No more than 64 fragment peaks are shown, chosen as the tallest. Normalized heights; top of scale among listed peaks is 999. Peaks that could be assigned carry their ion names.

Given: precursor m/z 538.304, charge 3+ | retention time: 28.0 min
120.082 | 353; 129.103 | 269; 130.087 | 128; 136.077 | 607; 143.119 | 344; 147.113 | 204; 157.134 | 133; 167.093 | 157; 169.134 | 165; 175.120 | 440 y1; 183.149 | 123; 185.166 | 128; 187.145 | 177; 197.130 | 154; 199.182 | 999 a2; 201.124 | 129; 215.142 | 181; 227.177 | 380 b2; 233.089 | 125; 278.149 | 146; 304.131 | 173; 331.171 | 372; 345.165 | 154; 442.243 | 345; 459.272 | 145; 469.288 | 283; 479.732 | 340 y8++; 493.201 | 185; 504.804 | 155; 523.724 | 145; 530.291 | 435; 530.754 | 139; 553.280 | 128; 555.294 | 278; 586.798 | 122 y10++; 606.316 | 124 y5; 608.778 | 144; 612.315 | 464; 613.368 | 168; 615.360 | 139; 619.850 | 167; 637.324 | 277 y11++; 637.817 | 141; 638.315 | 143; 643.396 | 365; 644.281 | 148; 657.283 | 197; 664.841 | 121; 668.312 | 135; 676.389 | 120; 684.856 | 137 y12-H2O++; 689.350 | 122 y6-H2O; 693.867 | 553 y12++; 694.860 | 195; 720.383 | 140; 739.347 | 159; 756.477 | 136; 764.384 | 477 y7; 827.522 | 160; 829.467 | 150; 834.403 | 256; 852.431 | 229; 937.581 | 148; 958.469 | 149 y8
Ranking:
- LILTLTH(+57.02)GTAVC(+57.02)TR (low, 40%)
Measured neutral mass: 1611.890 Da

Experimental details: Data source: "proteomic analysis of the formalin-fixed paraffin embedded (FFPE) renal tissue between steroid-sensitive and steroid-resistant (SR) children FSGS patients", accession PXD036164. organism=Homo sapiens. Enzymatic digestion was performed using trypsin. Fragmentation: HCD; instrument: Q Exactive HF.